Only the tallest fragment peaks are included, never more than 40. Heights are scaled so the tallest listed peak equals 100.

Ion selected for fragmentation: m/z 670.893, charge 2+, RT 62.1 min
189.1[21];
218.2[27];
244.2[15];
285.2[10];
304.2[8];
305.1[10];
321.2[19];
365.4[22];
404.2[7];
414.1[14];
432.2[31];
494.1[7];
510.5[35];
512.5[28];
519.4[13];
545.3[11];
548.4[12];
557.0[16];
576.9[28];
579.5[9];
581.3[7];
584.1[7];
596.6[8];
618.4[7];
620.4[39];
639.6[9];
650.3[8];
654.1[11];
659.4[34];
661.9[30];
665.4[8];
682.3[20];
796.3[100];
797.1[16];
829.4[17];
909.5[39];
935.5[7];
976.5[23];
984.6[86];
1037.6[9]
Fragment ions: 304.2: y2, 432.2: y3, 545.3: y4, 682.3: y5, 829.4: y6, 512.5: b4, 659.4: b5, 796.3: b6, 909.5: b7, 1037.6: b8, 519.4: b8²⁺, 414.1: y3-H2O, 665.4: y5-NH3, 365.4: b3-H2O, 661.9: precursor-H2O²⁺, 797.1: b6 isotope
Call: RLLEFHLQKR(+0.98)
Confidence: 80%
Other candidates: RLLEFHLQ(+0.98)KR (confidence 5%)

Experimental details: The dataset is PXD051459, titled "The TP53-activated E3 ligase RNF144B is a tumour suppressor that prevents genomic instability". Sample origin: Mus musculus. Recorded for this sample: material: oncogene-expressing (E1A, HRas G12V) mouse embryonic fibroblasts; genotype: control shRNA (Renilla); medium: DMEM with 10% FBS. Enzyme used for proteolysis: trypsin. Setup: Orbitrap Eclipse, HCD. Fragments were measured at unit resolution, so match them within 0.5 m/z.